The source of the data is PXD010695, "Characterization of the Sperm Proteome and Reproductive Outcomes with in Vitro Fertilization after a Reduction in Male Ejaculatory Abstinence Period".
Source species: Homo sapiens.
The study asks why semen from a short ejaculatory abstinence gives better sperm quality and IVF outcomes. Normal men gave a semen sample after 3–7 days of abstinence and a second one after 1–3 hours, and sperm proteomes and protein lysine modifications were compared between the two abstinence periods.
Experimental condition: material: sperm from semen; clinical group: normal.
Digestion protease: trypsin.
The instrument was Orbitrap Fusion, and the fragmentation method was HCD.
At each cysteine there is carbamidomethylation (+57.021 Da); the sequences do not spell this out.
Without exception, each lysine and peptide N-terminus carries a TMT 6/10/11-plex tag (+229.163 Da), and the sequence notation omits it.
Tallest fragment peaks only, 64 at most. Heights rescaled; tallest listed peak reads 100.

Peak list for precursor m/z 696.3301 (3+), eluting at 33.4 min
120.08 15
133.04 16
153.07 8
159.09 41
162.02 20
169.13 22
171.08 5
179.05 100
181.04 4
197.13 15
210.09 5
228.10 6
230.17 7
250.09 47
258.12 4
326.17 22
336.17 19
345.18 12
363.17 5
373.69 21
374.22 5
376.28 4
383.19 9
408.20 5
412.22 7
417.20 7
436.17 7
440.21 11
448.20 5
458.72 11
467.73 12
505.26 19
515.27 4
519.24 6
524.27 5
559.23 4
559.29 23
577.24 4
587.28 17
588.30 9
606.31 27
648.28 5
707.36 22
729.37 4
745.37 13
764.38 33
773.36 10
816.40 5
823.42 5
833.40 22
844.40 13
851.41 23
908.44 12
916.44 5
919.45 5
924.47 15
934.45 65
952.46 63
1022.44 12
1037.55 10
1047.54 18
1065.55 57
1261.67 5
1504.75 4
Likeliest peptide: SGMTTGSTLPVEGGFWAC
Confidence in the match: 0.99
Formula: C88[13C]4H140N21[15N]O29S2 | Precursor mass error: -0.9 ppm | Backbone bonds with an ion: 13 of 17 | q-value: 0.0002 | Observed mass: 2085.968 Da | Order not shown by the fragments: S1-G2, P10-V11, E12-G14
Fragment matches: 179.05 = y1, 934.45 = b8-18, 952.46 = b8, 1065.55 = b9, 250.09 = y2, 159.09 = imm(W), 764.38 = b6, 606.31 = b4, 851.41 = b7, 833.40 = b7-18, 326.17 = internal-PVE, 707.36 = b5, 169.13 = internal-PV-28, 505.26 = b3, 1047.54 = b9-18, 587.28 = internal-PVEGGF, 133.04 = imm(C(cam)), 197.13 = internal-PV, 120.08 = imm(F), 924.47 = a8, 1022.44 = y9, 440.21 = internal-PVEGG, 1037.55 = a9, 588.30 = b4-18, 383.19 = internal-PVEG, 436.17 = y3, 230.17 = cleaved tag, 448.20 = internal-GGFW, 1261.67 = b11, 823.42 = a7, 374.22 = b2, 1504.75 = b14, 258.12 = internal-WA